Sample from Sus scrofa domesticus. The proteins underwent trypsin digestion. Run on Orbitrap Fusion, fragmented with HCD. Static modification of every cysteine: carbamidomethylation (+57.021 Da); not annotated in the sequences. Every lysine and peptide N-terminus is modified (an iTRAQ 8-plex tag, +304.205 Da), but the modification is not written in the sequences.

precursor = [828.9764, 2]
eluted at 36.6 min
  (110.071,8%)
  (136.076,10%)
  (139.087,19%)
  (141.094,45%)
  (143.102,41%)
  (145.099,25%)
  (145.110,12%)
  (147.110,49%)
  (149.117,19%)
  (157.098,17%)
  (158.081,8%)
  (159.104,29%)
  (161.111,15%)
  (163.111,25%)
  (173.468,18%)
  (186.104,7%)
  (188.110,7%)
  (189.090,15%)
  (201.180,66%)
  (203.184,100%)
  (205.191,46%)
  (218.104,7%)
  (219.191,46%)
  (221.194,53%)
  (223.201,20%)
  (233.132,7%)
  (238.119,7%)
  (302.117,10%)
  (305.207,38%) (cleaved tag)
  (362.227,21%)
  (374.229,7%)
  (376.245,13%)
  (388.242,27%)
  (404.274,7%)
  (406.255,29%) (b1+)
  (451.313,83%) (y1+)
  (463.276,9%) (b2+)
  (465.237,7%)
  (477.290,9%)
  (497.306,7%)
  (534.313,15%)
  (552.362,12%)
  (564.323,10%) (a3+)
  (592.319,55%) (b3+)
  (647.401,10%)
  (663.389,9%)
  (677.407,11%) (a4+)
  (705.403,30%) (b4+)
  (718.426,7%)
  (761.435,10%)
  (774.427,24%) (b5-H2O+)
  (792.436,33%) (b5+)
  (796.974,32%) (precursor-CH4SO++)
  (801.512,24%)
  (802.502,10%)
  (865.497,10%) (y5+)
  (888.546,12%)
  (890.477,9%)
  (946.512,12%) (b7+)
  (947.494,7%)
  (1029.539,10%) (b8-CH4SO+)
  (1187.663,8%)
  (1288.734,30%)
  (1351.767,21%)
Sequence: TGEISPGM[+15.9949]IK (more likely than not, 80%); TGEISP[+15.9949]GMIK (less likely, 15%)
Neutral mass: 1655.938 Da